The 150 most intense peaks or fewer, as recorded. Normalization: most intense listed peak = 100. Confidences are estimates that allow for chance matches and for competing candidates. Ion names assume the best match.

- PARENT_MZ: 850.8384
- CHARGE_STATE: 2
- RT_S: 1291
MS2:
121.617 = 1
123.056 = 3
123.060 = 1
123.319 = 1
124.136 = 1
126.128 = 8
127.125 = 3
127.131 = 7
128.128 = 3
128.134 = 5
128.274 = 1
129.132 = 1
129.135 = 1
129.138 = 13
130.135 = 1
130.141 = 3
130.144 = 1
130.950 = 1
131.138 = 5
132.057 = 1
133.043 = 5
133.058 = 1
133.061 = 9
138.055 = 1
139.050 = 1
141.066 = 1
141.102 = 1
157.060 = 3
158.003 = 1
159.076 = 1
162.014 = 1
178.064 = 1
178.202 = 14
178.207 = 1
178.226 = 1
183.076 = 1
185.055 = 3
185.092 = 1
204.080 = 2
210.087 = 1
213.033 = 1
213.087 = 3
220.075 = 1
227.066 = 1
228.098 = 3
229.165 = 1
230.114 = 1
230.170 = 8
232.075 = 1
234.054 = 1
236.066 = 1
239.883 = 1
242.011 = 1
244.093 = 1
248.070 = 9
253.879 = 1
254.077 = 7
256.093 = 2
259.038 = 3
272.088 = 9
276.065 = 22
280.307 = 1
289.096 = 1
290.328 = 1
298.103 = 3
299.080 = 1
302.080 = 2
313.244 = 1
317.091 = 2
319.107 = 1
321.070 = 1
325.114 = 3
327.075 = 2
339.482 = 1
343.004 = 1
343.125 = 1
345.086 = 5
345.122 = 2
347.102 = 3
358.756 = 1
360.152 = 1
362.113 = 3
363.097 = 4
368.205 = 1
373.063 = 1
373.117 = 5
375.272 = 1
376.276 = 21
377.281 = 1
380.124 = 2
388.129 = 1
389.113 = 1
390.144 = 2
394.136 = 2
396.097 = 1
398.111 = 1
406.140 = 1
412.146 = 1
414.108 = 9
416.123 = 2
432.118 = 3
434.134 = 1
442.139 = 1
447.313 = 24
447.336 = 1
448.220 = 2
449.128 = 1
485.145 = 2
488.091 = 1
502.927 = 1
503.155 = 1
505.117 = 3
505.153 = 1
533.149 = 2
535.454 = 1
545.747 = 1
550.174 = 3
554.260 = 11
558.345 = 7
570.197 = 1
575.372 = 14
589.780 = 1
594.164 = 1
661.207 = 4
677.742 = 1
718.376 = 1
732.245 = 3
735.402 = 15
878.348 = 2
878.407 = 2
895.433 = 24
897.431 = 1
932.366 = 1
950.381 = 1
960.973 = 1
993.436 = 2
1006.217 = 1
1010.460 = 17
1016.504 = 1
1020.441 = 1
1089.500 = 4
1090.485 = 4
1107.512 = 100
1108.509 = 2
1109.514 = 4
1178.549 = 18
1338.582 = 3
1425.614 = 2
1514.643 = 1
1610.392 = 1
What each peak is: tag reporter at 126.128, tag reporter at 127.125, tag reporter at 127.131, tag reporter at 128.128, tag reporter at 128.134, tag reporter at 129.132, tag reporter at 129.135, tag reporter at 129.138, tag reporter at 130.135, tag reporter at 130.141, tag reporter at 130.144, tag reporter at 131.138, immonium C(cam) at 133.043, internal PD-CO at 185.092, internal C[Carbamidomethyl]A-CO at 204.080, internal PD at 213.087, cleaved tag at 230.170, internal C[Carbamidomethyl]A at 232.075, a2 at 248.070, b2 at 276.065, internal C[Carbamidomethyl]Q at 289.096, internal SC[Carbamidomethyl]A at 319.107, internal C[Carbamidomethyl]C[Carbamidomethyl] at 321.070, b3-H2O at 345.086, b3 at 363.097, internal PDC[Carbamidomethyl] at 373.117, y1 at 376.276, y1 iso1 at 377.281, y2 at 447.313, internal C[Carbamidomethyl]C[Carbamidomethyl]Q at 449.128, b4-H2O at 505.117, internal PDC[Carbamidomethyl]C[Carbamidomethyl] at 533.149, y7-NH3++ at 545.747, y7++ at 554.260, y3-NH3 at 558.345, y3 at 575.372, y8++ at 589.780, b5 at 594.164, internal PDC[Carbamidomethyl]C[Carbamidomethyl]Q at 661.207, y4-NH3 at 718.376, internal PDC[Carbamidomethyl]C[Carbamidomethyl]QA at 732.245, y4 at 735.402, y5-NH3 at 878.407, y5 at 895.433, y6-NH3 at 993.436, y6 at 1010.460, y7-H2O at 1089.500, y7-NH3 at 1090.485, y7 at 1107.512, y7 iso1 at 1108.509, y8 at 1178.549, y9 at 1338.582, y10 at 1425.614
Leading candidate: DC[Carbamidomethyl]SC[Carbamidomethyl]APDC[Carbamidomethyl]C[Carbamidomethyl]QAK[TMT6plex]
Reliability: confident
Chemical formula: C61[13C]4H106N19[15N]O25S4
Calculated monoisotopic mass: 1699.6625 Da
Intensity explained: 70%
Backbone bonds with an ion: 10 of 11
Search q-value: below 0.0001
Protein's organism: Mus musculus
Measured neutral mass: 1699.662 Da
Stretches of unproven order: D1-C2

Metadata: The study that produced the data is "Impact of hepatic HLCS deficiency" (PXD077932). Species of origin: Mus musculus. Conditions of this sample: run type: fraction series; material: liver; genotype: Hlcs floxed; time: 24 h fasted; tmt mix: eGFP-injected control and iCre-injected Hlcs liver knockout; fraction: 21. Cleaved with trypsin. Peptides were fragmented with HCD and the spectra were recorded on Orbitrap Fusion Lumos.